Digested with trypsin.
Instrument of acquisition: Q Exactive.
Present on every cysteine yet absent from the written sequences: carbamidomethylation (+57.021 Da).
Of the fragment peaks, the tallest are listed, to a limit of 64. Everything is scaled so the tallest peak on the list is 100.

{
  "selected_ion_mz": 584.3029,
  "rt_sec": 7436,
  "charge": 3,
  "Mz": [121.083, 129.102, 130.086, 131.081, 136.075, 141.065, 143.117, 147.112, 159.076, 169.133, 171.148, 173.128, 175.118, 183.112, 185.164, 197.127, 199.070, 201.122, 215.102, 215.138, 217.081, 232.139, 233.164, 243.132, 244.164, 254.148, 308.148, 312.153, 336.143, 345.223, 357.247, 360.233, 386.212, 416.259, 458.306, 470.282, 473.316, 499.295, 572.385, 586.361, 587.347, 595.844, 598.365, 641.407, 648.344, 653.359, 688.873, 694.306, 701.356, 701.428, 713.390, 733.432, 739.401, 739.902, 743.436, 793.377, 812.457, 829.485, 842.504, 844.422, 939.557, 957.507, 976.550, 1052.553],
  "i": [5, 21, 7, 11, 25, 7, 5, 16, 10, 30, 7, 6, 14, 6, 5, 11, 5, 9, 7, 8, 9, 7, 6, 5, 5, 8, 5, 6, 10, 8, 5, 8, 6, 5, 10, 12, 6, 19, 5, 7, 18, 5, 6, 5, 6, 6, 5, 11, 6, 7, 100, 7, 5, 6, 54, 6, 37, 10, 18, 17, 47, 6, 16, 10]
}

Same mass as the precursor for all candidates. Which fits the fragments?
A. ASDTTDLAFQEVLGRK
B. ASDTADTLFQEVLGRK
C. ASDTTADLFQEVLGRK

B, sequence ASDTADTLFQEVLGRK. Matched ions (b and y): 10 for A, 12 for B and 10 for C.

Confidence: 99%
Fragment ions:
y(1)	147.112
y(3)	360.233
y(4)	473.316
y(5)	572.385
y(6)	701.428
y(7)	829.485
y(8)	976.550
y(10)(2+)	595.844
y(11)(2+)	653.359
y(12)(2+)	688.873
y(13)(2+)	739.401
b(2)	159.076
y(1)-H2O	129.102
y(1)-NH3	130.086
y(7)-NH3	812.457
b(2)-H2O	141.065
a(2)	131.081
y(13)(2+) 13C	739.902
Apparently also in the isolation window: RTGAIVDVPVGVELLGR, charge 3, m/z 584.34; its peaks: y(1) 175.118, y(2) 232.139, y(3) 345.223, b(4) 386.212, y(4) 458.306, b(5) 499.295, y(5) 587.347, b(6) 598.365, b(7) 713.390, y(7) 743.436, y(8) 842.504, y(9) 939.557